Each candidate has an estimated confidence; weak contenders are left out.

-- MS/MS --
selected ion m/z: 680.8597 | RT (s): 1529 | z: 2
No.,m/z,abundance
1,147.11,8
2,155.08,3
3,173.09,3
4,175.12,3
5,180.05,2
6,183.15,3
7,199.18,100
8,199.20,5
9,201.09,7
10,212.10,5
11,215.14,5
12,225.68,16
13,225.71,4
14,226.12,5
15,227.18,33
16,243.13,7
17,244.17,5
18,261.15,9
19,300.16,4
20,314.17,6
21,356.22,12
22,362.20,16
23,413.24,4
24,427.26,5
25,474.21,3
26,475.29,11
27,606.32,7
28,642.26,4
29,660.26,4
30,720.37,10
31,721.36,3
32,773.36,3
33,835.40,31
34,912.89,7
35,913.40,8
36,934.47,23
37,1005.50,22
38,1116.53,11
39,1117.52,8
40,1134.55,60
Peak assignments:
147.11 → y1 +K
261.15 → y2 +N
362.20 → y3 +T
475.29 → y4 +L
606.32 → y5 +M
720.37 → y6 +N
835.40 → y7 +D
934.47 → y8 +V
1005.50 → y9 +A
1134.55 → y10 +E
227.18 → b2 +LI
356.22 → b3 +E
427.26 → b4 +A
1116.53 → y10-H2O
1117.52 → y10-NH3
199.18 → a2
173.09 → int(EA-CO)
201.09 → int(EA)
215.14 → int(LT)
243.13 → int(IE)
300.16 → int(EAV)
314.17 → int(IEA)
Top candidate: LIEAVDNMLTNK
Probability: 0.99
Mods: none
Share of listed intensity explained: 82%
Bond coverage: 10 of 11
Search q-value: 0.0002
Source protein: EH domain-containing protein 4 (Ehd4, Q9EQP2)
Location: 381-392
Protein's organism: Mus musculus
Observed mass: 1359.705 Da
Stretches of unproven order: none

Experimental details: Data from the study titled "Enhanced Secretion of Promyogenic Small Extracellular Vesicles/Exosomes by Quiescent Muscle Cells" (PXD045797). The material is from Mus musculus. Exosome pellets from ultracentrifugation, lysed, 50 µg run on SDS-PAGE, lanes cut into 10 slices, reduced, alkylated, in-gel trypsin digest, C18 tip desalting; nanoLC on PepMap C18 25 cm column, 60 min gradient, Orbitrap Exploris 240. Recorded for this sample: strain: C2C12A2 myoblast subclone; material: small extracellular vesicles (exosomes) from culture supernatant; extract: ultracentrifugation exosome pellet, SDS-PAGE in-gel trypsin digest. Digestion of the proteins employed trypsin. Instrument: Orbitrap Exploris 240, HCD.